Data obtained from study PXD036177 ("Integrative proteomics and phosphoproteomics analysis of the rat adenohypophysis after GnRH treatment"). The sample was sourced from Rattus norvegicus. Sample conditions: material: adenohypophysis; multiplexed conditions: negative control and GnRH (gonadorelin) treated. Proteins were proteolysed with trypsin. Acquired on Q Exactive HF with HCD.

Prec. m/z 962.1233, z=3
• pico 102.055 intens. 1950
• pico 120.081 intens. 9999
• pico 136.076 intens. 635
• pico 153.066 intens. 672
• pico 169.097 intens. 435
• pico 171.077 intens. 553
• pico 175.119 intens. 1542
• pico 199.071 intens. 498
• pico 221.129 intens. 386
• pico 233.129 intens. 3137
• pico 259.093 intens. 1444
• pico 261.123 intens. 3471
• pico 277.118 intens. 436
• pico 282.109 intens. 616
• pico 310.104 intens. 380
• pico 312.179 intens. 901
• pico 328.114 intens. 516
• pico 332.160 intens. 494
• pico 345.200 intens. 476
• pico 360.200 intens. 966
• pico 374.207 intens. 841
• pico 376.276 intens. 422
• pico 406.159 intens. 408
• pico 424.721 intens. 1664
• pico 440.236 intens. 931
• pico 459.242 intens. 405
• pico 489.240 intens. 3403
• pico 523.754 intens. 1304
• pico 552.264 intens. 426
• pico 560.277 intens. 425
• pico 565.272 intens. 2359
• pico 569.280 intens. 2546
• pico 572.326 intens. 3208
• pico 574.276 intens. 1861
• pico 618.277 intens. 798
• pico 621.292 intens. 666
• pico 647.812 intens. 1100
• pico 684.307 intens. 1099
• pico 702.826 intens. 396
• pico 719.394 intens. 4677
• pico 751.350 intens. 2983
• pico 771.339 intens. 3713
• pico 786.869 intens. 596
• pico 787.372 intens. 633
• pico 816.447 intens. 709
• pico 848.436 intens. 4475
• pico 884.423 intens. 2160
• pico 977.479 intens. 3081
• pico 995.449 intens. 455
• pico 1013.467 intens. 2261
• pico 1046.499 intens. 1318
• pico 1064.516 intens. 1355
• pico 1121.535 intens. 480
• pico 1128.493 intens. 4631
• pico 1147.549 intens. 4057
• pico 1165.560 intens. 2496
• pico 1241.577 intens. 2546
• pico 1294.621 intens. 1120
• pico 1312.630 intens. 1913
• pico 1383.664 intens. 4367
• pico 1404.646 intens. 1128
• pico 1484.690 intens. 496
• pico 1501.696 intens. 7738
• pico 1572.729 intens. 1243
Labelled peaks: Imm-F at 120.081, y12 at 1501.696, b4 at 719.394, y9 at 1128.493, b5 at 848.436, b10 at 1383.664, b8-H2O at 1147.549, y6 at 771.339, int PY at 261.123, b3 at 572.326, int PY-CO at 233.129, b6 at 977.479, y12(2+) at 751.350, y4 at 569.280, y10 at 1241.577, b8 at 1165.560, y8 at 1013.467, y7 at 884.423, Imm-E at 102.055, b9 at 1312.630, y1 at 175.119, int EE at 259.093, b7 at 1064.516, b7-H2O at 1046.499, y13 at 1572.729, y11 at 1404.646, b9-H2O at 1294.621, y5 at 684.307, y3 at 440.236, y2 at 312.179, int PYI at 374.207, int PYIDE at 618.277, y10(2+) at 621.292, Imm-Y at 136.076, y13(2+)+i at 787.372, y13(2+) at 786.869, int APY at 332.160, b1 at 345.200, y8-H2O at 995.449, int FE at 277.118, int AP at 169.097, int FEE at 406.159, b2 at 459.242, y11(2+) at 702.826
Best candidate: (tmt)-DNLFEESTFAPYIDELSDEQHR
Confidence: near certain
Other possibilities: none in contention
Modifications: a TMT 6/10/11-plex tag on the N-terminus
Monoisotopic mass: 2883.3402 Da
Matched intensity: 83%
From protein: Reticulon-1 (Rtn1, Q64548)
Protein positions: 250-271
Protein's organism: Rattus norvegicus
Neutral mass: 2883.348 Da
Order not fixed by the main ion series: none